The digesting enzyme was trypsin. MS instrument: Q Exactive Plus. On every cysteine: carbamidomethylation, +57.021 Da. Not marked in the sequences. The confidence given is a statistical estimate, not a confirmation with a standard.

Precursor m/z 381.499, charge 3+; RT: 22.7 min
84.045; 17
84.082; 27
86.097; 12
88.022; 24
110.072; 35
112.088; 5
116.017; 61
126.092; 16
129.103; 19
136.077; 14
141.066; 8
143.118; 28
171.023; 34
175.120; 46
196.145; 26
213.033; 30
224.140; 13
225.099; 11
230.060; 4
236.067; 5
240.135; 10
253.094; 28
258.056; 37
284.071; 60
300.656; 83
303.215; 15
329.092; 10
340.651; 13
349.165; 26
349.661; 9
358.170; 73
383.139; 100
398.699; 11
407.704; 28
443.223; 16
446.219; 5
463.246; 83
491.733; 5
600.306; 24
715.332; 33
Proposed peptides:
  CN(-nh3)AVDHCKR - fairly confident, 90%
Mods: ammonia loss on N2 | Chemical formula: C44H71N17O15S2 | Theoretical neutral mass: 1141.4757 Da | Bonds covered: 8 of 8 | Neutral mass: 1141.475 Da | Residues the ladder does not order: none
Ion assignments:
84.045; 17 ?
84.082; 27 imm K-NH3
86.097; 12 ?
88.022; 24 ?
110.072; 35 imm H
112.088; 5 imm R-NH3
116.017; 61 ?
126.092; 16 ?
129.103; 19 ?
136.077; 14 ?
141.066; 8 ?
143.118; 28 ?
171.023; 34 ?
175.120; 46 y1
196.145; 26 ?
213.033; 30 ?
224.140; 13 ?
225.099; 11 DH-CO internal
230.060; 4 a2
236.067; 5 ?
240.135; 10 ?
253.094; 28 DH internal
258.056; 37 b2
284.071; 60 ?
300.656; 83 y4++
303.215; 15 y2
329.092; 10 b3
340.651; 13 ?
349.165; 26 y5-H2O++
349.661; 9 y5-NH3++
358.170; 73 y5++
383.139; 100 ?
398.699; 11 y6-H2O++
407.704; 28 y6++
443.223; 16 y7++
446.219; 5 y3-NH3
463.246; 83 y3
491.733; 5 y8++
600.306; 24 y4
715.332; 33 y5